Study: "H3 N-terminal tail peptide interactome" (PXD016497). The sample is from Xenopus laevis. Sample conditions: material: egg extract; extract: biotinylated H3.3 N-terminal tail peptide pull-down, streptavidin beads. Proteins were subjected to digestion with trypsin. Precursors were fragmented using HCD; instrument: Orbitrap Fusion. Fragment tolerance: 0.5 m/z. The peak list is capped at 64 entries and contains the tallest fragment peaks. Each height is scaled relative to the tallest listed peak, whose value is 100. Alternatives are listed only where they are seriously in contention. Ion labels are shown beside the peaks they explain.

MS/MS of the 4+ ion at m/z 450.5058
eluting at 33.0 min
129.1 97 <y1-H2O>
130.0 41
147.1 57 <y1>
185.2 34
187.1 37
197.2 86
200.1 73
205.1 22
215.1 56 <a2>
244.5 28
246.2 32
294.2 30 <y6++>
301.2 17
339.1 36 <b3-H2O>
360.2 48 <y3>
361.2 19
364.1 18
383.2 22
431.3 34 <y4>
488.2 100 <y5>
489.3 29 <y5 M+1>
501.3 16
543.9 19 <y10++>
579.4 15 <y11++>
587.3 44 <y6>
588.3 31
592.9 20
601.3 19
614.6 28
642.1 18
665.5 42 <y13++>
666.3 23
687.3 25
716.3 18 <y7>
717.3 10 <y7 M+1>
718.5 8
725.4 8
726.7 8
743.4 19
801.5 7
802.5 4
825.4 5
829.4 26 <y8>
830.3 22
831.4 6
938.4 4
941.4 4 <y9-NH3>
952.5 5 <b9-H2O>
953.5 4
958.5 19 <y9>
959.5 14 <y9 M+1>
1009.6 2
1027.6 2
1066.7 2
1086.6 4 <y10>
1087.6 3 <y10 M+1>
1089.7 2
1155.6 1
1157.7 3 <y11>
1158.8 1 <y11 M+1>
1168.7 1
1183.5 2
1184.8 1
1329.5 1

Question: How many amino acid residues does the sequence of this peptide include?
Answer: It contains 17 residues.

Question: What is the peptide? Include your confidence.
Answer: ELNITAAKEIEVGAGRK
Confidence: high

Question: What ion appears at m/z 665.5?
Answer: mz=665.5; ion=y13++; description=the last 13 residues (TAAKEIEVGAGRK), charge 2+

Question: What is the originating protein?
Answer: Small ribosomal subunit protein eS7 (rps7, P02362), residues 42 to 58 (not unique: other genes encoding it, 2).

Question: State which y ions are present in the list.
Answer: y1, y3, y4, y5, y6, y7, y8, y9, y10, y11 and y13.

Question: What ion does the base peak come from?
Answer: m/z 488.2 corresponds to y5, i.e. the last 5 residues (GAGRK), charge 1+.